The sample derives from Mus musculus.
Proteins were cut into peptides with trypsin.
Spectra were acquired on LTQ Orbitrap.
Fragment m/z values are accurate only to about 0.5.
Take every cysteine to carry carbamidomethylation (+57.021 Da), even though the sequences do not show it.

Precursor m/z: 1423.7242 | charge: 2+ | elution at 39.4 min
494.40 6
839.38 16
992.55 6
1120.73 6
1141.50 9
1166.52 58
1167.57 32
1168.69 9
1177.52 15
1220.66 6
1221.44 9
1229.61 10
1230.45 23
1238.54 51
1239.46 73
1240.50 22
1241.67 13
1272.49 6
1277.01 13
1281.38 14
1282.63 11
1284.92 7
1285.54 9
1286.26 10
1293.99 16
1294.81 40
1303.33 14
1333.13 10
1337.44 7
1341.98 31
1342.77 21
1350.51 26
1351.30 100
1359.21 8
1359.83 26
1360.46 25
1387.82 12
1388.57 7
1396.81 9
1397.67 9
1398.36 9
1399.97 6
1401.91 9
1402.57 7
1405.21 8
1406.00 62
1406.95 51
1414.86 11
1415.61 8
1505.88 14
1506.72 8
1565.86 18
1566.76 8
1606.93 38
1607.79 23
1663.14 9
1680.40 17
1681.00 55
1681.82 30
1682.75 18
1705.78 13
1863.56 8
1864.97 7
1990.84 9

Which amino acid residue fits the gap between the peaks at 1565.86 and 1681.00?
The observed gap, 115.14, agrees with the residue mass of aspartate (D), 115.03.

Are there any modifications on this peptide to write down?
None.

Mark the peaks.
494.40 [y4] | 992.55 [y9] | 1166.52 [y11 +SS] | 1505.88 [y14 +SHD] | 1606.93 [y15 +T] | 1705.78 [y16 +V] | 1238.54 [y24^2] | 1303.33 [y25^2 +E] | 1359.83 [y26^2 +I] | 839.38 [b7] | 1141.50 [b11] | 1565.86 [b15] | 1681.00 [b16 +D] | 1120.73 [b22^2] | 1220.66 [b24^2 +IS] | 1341.98 [b13 or b26-H2O^2] | 1414.86 [p-H2O^2] | 1167.57 [y11 isotope] | 1506.72 [y14 isotope] | 1566.76 [b15 isotope] | 1607.79 [y15 isotope] | 1681.82 [b16 isotope]

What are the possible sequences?
KIEPELEGSSAVTSHDSSTNGLISFIK
Confidence: 99%

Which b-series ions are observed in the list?
b7, b11, b15, b16, b22 and b24.

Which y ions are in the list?
y4, y9, y11, y14, y15, y16, y24, y25 and y26.